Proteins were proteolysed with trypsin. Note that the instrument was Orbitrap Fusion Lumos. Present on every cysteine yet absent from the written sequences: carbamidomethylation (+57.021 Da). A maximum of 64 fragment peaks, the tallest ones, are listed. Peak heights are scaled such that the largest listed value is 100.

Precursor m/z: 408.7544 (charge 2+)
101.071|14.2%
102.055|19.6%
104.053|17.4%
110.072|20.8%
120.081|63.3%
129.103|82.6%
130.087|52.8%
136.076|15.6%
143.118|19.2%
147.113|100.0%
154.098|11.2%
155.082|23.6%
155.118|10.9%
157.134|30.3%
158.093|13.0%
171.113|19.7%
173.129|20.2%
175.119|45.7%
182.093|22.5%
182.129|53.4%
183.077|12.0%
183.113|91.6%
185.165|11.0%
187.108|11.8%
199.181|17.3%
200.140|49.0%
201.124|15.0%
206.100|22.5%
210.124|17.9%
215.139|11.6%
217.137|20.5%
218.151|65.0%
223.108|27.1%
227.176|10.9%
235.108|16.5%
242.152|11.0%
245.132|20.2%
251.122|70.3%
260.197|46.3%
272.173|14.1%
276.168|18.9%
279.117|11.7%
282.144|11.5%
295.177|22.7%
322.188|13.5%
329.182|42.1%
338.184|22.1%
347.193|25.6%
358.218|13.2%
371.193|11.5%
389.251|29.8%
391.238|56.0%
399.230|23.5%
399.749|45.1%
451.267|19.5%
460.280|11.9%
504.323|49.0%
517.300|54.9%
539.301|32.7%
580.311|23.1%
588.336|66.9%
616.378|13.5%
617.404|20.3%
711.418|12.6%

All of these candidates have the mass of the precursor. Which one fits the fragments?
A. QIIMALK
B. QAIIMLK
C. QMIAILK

B, namely QAIIMLK. Ion matches (b and y): 3 for A, 5 for B and 2 for C.

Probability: 99%
Labelled peaks: 147.113 -> y1; 260.197 -> y2; 391.238 -> y3; 504.323 -> y4; 617.404 -> y5; 129.103 -> y1-H2O; 130.087 -> y1-NH3; 182.093 -> b2-H2O; 183.077 -> b2-NH3; 295.177 -> b3-H2O; 539.301 -> b5-H2O; 101.071 -> a1; 399.749 -> p-H2O^2+; 358.218 -> IIM internal; 104.053 -> M immonium